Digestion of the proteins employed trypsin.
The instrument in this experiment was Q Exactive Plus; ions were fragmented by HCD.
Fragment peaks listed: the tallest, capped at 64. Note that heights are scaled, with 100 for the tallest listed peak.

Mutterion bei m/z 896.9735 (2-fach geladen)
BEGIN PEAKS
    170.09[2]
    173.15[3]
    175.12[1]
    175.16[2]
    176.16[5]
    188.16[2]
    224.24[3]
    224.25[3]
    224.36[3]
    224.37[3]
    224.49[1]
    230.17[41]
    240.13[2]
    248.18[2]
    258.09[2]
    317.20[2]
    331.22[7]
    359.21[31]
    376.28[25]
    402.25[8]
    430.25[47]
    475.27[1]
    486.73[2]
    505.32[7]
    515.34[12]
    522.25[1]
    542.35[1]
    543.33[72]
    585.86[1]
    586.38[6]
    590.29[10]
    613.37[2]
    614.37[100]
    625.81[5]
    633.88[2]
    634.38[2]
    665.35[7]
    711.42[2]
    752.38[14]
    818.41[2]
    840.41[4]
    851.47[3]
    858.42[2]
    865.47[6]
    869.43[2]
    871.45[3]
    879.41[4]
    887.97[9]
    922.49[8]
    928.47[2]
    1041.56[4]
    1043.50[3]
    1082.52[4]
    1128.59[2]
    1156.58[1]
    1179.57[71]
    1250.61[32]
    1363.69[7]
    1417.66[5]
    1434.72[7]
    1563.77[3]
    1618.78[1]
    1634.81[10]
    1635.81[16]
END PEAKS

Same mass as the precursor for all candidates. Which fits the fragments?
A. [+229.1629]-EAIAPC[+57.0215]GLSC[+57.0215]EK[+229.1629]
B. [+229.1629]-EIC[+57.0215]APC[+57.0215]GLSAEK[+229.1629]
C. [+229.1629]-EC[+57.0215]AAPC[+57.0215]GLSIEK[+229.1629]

A

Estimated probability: 99%
Annotation: 614.37 -> b4; 543.33 -> b3; 1179.57 -> y8; 430.25 -> b2; 230.17 -> intact tag; 1250.61 -> y9; 359.21 -> b1; 376.28 -> y1; 752.38 -> y4; 515.34 -> a3; 590.29 -> y8^2; 887.97 -> precursor-H2O^2; 922.49 -> y6; 402.25 -> a2; 1363.69 -> y10; 665.35 -> y3; 331.22 -> a1; 505.32 -> y2; 1434.72 -> y11; 586.38 -> a4; 625.81 -> y9^2; 1417.66 -> b11; 1041.56 -> b8; 1082.52 -> y7; 871.45 -> b6; 928.47 -> b7; 1128.59 -> b9; 711.42 -> b5; 258.09 -> int. PC[+57.0215]